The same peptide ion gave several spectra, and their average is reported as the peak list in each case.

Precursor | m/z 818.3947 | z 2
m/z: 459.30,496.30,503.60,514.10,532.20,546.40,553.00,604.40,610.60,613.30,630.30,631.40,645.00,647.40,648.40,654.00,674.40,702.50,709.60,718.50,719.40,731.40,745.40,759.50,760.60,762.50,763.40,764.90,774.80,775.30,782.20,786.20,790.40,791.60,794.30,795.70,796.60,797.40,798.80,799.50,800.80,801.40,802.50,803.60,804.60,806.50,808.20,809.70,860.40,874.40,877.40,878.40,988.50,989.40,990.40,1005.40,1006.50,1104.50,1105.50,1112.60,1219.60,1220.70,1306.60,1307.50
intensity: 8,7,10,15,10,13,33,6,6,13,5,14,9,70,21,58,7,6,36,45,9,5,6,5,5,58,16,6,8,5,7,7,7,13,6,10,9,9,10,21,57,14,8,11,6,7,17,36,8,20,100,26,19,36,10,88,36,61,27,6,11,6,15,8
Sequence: SLESDVKDDTSGNLR
Certainty: confident, 99%
Modified residues: none
Calculated monoisotopic mass: 1634.7748 Da
Matched intensity: 74%
Marked peaks:
ion	m/z
y4	459.30
y9++	503.60
b5-H2O	514.10
b5	532.20
y5	546.40
y10++	553.00
b6-H2O	613.30
y6-NH3	630.30
b6	631.40
y12-H2O++	645.00
y6	647.40
y6 13C	648.40
y12++	654.00
y13++	718.50
y7-NH3	745.40
b7	759.50
y7	762.50
y7 13C	763.40
y14++	774.80
parent-H2O++	809.70
y8-NH3	860.40
b8	874.40
y8	877.40
y8 13C	878.40
y9-NH3	988.50
b9	989.40
b9 13C	990.40
y9	1005.40
y9 13C	1006.50
y10	1104.50
y10 13C	1105.50
y11	1219.60
y11 13C	1220.70
y12	1306.60
y12 13C	1307.50

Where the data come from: Sample organism: Rattus norvegicus. Tandem mass spectra were obtained by CID. Expect fragment mass errors of up to 0.5 m/z.